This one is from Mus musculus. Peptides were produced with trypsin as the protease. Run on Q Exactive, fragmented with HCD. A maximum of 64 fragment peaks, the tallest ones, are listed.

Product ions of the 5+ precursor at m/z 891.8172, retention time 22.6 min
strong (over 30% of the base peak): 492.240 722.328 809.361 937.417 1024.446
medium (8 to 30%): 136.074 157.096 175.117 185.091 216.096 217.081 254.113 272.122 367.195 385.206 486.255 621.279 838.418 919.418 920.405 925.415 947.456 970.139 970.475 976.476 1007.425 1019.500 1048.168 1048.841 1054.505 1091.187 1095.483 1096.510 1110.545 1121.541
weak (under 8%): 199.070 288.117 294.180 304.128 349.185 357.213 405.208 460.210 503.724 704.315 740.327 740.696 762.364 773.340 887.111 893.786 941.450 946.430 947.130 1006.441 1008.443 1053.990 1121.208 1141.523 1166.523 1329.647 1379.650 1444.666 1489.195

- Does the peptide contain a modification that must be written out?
  Negative.

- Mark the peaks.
  175.12 -> y1 +R, 405.21 -> y3 +TE, 492.24 -> y4 +S, 621.28 -> y5 +E, 722.33 -> y6 +T, 809.36 -> y7 +S, 937.42 -> y8 +Q, 1024.45 -> y9 +S, 1095.48 -> y10 +A, 1166.52 -> y11 +A, 185.09 -> b2 +SP, 272.12 -> b3 +S, 385.21 -> b4 +I, 486.26 -> b5 +T, 762.36 -> b7 +FE, 925.42 -> b8 +Y, 1053.99 -> b18 2+, 1110.55 -> b19 2+ +L, 740.70 -> b19 3+, 838.42 -> b22 3+ +PPV, 947.13 -> b24 3+ +YY, 704.32 -> y6-H2O, 919.42 -> y8-H2O, 920.41 -> y8-NH3, 460.21 -> y8-H2O 2+, 1006.44 -> y9-H2O, 1007.43 -> y9-NH3, 503.72 -> y9-H2O 2+, 254.11 -> b3-H2O, 367.20 -> b4-H2O, 1121.54 -> b10-H2O, 976.48 -> b17-H2O 2+, 1329.65 -> b23-H2O 2+, 157.10 -> a2, 357.21 -> a4, 199.07 -> int. SE-H2O, 216.10 -> int. QS, 217.08 -> int. SE, 288.12 -> int. SEA, 294.18 -> int. PPV, 136.07 -> imm Y, 947.46 -> b24 3+ M+1

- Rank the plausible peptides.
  {"SPSITFEYTLLQSPHMHHLPPVYYSFSEAASQSTESTER": "very strong, 99%"}

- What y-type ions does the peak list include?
  y1, y3, y4, y5, y6, y7, y8, y9, y10 and y11.

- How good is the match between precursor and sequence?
  By calculation the m/z is 891.8233, which means an error of -6.8 ppm.

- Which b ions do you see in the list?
  b2, b3, b4, b5, b7, b8, b18, b19, b22 and b24.

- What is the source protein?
  ADAMTS-like protein 2 (Adamtsl2, Q7TSK7), residues 321 to 359.